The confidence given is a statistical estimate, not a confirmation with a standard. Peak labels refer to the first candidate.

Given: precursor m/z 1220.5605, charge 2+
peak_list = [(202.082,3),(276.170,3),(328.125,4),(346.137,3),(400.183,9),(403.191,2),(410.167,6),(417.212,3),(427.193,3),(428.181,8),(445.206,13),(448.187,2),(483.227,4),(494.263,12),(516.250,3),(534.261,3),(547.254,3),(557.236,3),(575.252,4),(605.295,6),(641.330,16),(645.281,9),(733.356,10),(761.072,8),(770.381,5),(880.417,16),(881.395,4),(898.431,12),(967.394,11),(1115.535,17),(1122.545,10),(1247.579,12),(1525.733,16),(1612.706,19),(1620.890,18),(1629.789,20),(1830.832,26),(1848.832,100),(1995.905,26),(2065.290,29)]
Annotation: [(202.082, "internal SN"), (276.170, "internal FK"), (328.125, "b4-H2O"), (346.137, "b4"), (417.212, "a5"), (427.193, "b5-H2O"), (428.181, "b5-NH3"), (445.206, "b5"), (494.263, "y4"), (575.252, "b6-NH3"), (641.330, "y5"), (770.381, "y6"), (880.417, "y7-H2O"), (898.431, "y7"), (1122.545, "y9-NH3"), (1830.832, "y15-H2O"), (1848.832, "y15"), (1995.905, "y16")]
Candidate: GSSNVFSM[+15.9949]FEQAQIQEFKEAF (very likely)
Calculated mass: 2439.1053 Da; Error: +0.5 ppm; Matched intensity: 56%; Bond coverage: 7 of 20; Protein: Myosin regulatory light chain 2, atrial isoform (Myl7, Q9QVP4); Position in protein: 21-41; Order not shown by the fragments: G1-N4, S7-I14, K18-F21

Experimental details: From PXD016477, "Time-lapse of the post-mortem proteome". In terms of species, the sample is from Mus musculus. The peptides come from proteins digested with trypsin. Instrument of acquisition: Q Exactive.